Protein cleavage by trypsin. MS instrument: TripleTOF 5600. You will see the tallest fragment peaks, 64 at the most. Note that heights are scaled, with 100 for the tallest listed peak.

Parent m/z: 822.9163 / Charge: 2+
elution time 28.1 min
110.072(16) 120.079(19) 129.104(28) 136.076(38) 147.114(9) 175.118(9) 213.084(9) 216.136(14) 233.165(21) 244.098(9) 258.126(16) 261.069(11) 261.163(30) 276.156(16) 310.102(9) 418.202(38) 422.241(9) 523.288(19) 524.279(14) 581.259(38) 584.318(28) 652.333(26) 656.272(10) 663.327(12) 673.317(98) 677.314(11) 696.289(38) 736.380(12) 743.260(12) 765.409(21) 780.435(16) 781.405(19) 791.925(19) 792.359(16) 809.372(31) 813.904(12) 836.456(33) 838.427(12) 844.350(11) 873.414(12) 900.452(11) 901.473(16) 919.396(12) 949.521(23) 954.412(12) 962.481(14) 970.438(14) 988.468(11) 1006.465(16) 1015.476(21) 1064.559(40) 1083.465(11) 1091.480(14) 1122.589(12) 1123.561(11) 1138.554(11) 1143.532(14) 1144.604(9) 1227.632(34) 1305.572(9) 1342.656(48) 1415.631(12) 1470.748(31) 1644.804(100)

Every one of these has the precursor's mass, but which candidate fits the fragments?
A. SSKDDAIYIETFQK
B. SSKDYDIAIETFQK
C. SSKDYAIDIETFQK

B fits best. b and y ions that find a matching peak: 8 for A, 13 for B and 10 for C.

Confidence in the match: good, 90%
Peak assignments: F immonium at 120.08 | y1-H2O at 129.10 | Y immonium at 136.08 | y1 at 147.11 | y3 at 422.24 | y4 at 523.29 | y9-NH3(2+) at 524.28 | b5 at 581.26 | y5 at 652.33 | y11-NH3(2+) at 663.33 | b12-NH3(2+) at 677.31 | b6 at 696.29 | y6 at 765.41 | b7 at 809.37 | precursor-H2O(2+) at 813.90 | y7 at 836.46 | y9 at 1064.56 | y10 at 1227.63 | y11 at 1342.66 | y12 at 1470.75